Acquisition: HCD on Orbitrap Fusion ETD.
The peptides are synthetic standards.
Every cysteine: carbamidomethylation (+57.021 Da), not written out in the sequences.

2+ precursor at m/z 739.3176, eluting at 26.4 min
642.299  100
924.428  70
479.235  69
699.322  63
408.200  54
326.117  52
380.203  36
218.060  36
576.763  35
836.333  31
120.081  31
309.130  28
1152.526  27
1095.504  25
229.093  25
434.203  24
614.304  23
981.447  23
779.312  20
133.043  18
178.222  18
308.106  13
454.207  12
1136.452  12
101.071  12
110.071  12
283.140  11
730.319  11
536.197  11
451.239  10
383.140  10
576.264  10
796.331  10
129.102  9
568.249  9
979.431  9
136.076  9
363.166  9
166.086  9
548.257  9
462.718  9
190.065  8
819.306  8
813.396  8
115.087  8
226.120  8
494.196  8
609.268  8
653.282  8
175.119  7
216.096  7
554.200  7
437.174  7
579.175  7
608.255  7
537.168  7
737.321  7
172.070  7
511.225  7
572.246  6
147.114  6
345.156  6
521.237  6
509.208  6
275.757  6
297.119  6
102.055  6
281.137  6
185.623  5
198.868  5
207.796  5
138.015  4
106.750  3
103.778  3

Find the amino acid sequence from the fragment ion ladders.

The precursor ion at m/z 739.3176 carries charge 2+, so its neutral mass is 1476.621 Da.

From a start of water plus a proton (19.018), the y ions read from the C-terminal end:
y1 166.086: +147.068 = F
y2 326.117: +160.031 = C(+57.02)
y3 383.140: +57.023 = G
y5 554.200: +171.060 = a gap that could be G + N
y7 779.312: +225.112 = a gap that could be P + Q
y8 836.333: +57.021 = G
From the last y ion up to MH+: 641.29 = a gap of unknown composition

Reading the b ions from the N-terminus, with a proton (1.007) as the start:
b 172.070: +171.063 = a gap that could be G + N
b 309.130: +137.060 = H
b 408.200: +99.070 = V
b 479.235: +71.035 = A
b 642.299: +163.064 = Y
b 699.322: +57.023 = G
b 924.428: +225.106 = a gap that could be P + Q
b 981.447: +57.019 = G
b 1095.504: +114.057 = N
b 1152.526: +57.022 = G
From the final b ion to the whole peptide (MH+ minus water): 307.09 = a gap that could be C(+57.02) + F

These singly charged ions give only part of the sequence: {171.063}HVAYG{225.106}GNGCF.

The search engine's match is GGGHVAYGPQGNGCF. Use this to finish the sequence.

Gap 171.063 -> GGG (171.064)
Gap 225.106 -> PQ (225.111)
Total: 1476.620 Da calculated, 1476.621 Da from the precursor.

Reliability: confident
Peak labels: 642.30 is b7; 924.43 is b10; 479.24 is b6; 699.32 is b8; 408.20 is b5; 326.12 is y2; 380.20 is a5; 218.06 is internal-GC; 576.76 is b13++; 836.33 is y8; 120.08 is F immonium; 309.13 is b4; 1152.53 is b13; 1095.50 is b12; 229.09 is internal-GNG; 614.30 is a7; 981.45 is b11; 779.31 is y7; 133.04 is C(cam) immonium; 308.11 is y2-H2O; 454.21 is b10-NH3++; 101.07 is Q immonium; 110.07 is H immonium; 283.14 is internal-GPQ; 730.32 is parent-H2O++; 451.24 is a6; 383.14 is y3; 568.25 is b13-NH3++; 136.08 is Y immonium; 166.09 is y1; 548.26 is b12++; 462.72 is b10++; 190.07 is internal-GC-CO; 819.31 is y8-NH3; 226.12 is internal-PQ; 554.20 is y5; 537.17 is y5-NH3; 172.07 is b3; 281.14 is a4